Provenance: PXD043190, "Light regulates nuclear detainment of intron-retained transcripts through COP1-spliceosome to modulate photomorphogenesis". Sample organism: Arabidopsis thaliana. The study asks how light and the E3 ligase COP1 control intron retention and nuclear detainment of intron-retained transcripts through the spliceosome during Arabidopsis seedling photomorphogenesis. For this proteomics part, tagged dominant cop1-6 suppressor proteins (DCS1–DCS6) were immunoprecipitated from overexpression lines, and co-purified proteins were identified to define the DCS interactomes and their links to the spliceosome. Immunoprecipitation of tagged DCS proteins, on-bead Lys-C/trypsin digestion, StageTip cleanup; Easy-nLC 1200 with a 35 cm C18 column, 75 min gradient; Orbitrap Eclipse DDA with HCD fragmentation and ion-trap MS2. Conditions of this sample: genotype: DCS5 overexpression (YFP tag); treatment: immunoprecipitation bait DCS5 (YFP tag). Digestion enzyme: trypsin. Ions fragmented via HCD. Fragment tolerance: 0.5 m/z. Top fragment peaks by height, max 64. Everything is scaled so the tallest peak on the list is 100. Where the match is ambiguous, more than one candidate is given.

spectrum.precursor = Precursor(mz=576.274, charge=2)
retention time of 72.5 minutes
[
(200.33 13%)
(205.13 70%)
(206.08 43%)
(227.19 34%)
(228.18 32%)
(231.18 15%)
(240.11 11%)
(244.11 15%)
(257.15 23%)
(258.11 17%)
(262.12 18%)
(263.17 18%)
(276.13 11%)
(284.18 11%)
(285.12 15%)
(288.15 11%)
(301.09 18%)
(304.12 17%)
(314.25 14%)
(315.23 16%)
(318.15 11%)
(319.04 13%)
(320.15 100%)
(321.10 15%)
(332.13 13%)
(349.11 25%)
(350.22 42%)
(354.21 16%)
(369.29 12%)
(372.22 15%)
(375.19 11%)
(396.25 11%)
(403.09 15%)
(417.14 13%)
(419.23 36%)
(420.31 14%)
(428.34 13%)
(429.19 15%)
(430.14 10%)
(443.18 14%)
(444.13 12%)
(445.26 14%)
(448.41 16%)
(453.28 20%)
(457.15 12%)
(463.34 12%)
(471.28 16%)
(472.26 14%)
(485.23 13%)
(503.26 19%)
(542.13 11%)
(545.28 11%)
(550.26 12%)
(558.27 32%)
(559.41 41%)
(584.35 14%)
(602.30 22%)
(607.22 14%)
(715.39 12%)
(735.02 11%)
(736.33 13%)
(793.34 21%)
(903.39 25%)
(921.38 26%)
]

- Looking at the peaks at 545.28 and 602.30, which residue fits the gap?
  The peaks are 57.02 apart, matching glycine (G) with residue mass 57.02.

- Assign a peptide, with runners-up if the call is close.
  DGFVMGEGAGVL
Certainty: 99%

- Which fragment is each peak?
  231.18 (y2+), 288.15 (y3+), 320.15 (b3+), 419.23 (b4+), 420.31 (b4+ 13C), 545.28 (y6+), 550.26 (b5+), 584.35 (y7-H2O+), 602.30 (y7+), 607.22 (b6+), 715.39 (y8-H2O+), 736.33 (b7+), 793.34 (b8+), 903.39 (b10-H2O+), 921.38 (b10+)